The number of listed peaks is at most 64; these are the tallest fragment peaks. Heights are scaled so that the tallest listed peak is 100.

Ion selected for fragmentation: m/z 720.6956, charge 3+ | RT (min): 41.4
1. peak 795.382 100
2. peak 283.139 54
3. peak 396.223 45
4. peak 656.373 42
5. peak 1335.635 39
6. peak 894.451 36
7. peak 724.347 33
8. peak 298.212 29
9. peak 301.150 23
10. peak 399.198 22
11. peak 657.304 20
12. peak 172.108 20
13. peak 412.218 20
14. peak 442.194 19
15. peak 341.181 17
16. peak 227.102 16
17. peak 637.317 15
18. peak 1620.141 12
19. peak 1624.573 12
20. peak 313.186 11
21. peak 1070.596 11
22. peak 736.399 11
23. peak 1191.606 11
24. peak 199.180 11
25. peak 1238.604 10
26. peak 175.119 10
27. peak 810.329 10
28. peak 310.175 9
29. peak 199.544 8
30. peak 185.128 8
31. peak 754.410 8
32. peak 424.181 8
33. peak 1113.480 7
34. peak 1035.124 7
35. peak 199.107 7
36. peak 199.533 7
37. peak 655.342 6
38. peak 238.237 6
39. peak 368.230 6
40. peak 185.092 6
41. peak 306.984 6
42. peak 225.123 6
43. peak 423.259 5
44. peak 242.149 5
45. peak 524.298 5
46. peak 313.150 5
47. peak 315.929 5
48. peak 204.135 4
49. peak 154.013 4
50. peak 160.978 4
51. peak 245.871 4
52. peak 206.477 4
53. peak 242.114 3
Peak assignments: 172.108 (a_2) | 185.092 (internal PS) | 199.107 (internal PE-CO) | 204.135 (y_2) | 227.102 (internal PE) | 242.114 (internal PSG) | 283.139 (b_3-H2O) | 301.150 (b_3) | 341.181 (internal PSGV) | 396.223 (b_4-H2O) | 412.218 (internal PSGVA) | 442.194 (internal PESQ) | 637.317 (y_7) | 655.342 (b_7) | 724.347 (y_8) | 736.399 (b_8-H2O) | 754.410 (b_8) | 795.382 (y_9) | 894.451 (y_10) | 1335.635 (y_14)
First choice: (+57.02)-AATLPSGVAPESQVASSSSATGK - 0.40
Measured neutral mass: 2159.065 Da

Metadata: The sample was taken from Schistosoma mansoni. Experimental condition: material: esophageal fragment of adult worm; time: adult, 45 days after mouse infection. Proteins were proteolysed with trypsin. Note that the instrument was Q Exactive HF.